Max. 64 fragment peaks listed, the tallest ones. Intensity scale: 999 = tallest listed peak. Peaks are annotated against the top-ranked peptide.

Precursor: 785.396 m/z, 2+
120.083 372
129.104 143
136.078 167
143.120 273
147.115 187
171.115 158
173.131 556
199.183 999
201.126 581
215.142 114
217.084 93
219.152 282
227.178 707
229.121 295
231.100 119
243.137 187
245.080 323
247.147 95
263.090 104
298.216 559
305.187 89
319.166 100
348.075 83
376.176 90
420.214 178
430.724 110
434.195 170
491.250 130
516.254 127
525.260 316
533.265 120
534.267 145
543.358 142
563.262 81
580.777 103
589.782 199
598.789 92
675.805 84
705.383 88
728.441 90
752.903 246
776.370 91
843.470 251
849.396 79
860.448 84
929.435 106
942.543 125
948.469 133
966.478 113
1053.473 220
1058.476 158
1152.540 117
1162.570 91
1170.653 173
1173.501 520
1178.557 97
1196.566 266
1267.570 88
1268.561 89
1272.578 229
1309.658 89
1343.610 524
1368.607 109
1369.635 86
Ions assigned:
y1+	147.115
y3+	319.166
y4+	434.195
y5+	533.265
y9+	929.435
y10+	1058.476
y11+	1173.501
y12+	1272.578
y13+	1343.610
b2+	227.178
b3+	298.216
y1-H2O+	129.104
a2+	199.183
Assignment: LIAVDEN[Ammonia-loss]GEIVDGDK
Est. probability: 70%
Neutral mass: 1568.777 Da

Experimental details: Sample conditions: material: bacterial cells; medium: meat simulation medium; time: exponential growth phase. The proteins underwent trypsin digestion. The peptide ions were fragmented by HCD; the mass spectrometer was Q Exactive HF-X.